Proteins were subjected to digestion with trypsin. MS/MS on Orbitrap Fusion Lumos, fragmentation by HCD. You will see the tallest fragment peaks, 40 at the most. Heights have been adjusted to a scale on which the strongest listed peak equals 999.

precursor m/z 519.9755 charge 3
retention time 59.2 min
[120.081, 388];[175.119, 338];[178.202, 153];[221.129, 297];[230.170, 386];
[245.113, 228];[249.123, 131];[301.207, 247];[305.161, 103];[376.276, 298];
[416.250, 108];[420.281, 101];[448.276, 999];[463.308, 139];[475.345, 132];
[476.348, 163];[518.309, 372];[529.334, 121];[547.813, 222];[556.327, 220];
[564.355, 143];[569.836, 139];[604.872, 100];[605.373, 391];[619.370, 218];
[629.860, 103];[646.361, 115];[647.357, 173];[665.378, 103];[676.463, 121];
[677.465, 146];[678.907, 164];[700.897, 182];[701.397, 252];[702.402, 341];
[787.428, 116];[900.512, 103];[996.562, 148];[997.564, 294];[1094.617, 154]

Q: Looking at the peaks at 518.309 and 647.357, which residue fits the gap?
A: Observed 129.048, residue mass 129.043, matched to glutamate (E).

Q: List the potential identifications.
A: [TMT6plex]-AFPPLREPVFR
Confidence in the match: 99%
Other candidates: -

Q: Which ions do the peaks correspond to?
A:
175.119	y(1)
518.309	y(4)
647.357	y(5)
301.207	b(1)
448.276	b(2)
305.161	y(2)-NH3
996.562	y(8)-NH3
420.281	a(2)
120.081	imm F
230.170	intact tag

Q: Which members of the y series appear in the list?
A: y1, y4 and y5.